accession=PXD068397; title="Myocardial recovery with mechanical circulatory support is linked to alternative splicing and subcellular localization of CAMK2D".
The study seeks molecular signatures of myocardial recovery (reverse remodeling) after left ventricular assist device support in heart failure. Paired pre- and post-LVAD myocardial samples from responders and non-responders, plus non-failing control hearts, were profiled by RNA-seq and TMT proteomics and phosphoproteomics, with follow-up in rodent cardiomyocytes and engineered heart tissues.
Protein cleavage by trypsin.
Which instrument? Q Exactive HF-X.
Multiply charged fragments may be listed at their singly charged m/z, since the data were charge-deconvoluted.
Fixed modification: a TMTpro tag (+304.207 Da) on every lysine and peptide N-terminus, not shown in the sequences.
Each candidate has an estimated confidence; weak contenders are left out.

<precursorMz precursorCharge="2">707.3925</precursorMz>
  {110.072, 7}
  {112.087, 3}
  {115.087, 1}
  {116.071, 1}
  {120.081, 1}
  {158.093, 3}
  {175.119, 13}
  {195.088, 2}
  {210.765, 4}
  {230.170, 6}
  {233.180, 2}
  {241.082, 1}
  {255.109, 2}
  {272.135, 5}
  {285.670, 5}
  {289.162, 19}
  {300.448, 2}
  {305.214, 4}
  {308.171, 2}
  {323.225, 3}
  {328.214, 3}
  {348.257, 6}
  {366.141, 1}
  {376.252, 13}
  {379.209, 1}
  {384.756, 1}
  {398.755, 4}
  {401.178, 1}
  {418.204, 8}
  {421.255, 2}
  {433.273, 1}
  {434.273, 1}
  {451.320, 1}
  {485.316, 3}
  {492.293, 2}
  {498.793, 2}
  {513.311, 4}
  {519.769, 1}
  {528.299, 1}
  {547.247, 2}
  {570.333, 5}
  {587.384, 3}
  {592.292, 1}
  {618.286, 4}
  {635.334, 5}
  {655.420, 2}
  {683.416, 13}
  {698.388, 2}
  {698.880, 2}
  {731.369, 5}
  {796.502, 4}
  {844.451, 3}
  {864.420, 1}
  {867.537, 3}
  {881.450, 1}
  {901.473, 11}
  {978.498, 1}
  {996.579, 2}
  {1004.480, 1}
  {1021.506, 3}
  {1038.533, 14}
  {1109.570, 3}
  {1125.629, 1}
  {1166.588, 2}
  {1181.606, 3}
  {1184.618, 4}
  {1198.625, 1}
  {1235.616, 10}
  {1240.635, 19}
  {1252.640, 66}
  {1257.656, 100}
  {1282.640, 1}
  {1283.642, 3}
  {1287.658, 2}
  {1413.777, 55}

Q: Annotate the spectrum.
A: 175.119 (y1 +R), 289.162 (y2 +N), 418.204 (y3 +E), 547.247 (y4 +E), 618.286 (y5 +A), 731.369 (y6 +L), 844.451 (y7 +L), 901.473 (y8 +G), 1038.533 (y9 +H), 519.769 (y9 2+), 376.252 (b1 +A), 513.311 (b2 +H), 570.333 (b3 +G), 683.416 (b4 +L), 796.502 (b5 +L), 398.755 (b5 2+), 867.537 (b6 +A), 434.273 (b6 2+), 996.579 (b7 +E), 498.793 (b7 2+), 1125.629 (b8 +E), 158.093 (y1-NH3), 272.135 (y2-NH3), 401.178 (y3-NH3), 1021.506 (y9-NH3), 348.257 (a1), 485.316 (a2), 655.420 (a4), 698.388 (precursor-H2O 2+), 698.880 (precursor-NH3 2+), 1413.777 (precursor), 308.171 (int. HGL), 421.255 (int. HGLL), 110.072 (immonium H), 112.087 (immonium R-NH3), 305.214 (cleaved tag)

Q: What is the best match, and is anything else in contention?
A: AHGLLAEENR
P(correct): 99%

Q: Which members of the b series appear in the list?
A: b1, b2, b3, b4, b5, b6, b7 and b8.

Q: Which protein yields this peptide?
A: Nuclear mitotic apparatus protein 1 (NUMA1, Q14980), residues 1443 to 1452.

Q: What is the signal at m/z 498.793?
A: m/z 498.793 is due to b7 2+, that is, the first 7 residues (AHGLLAE), charge 2+.

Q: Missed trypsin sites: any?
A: None.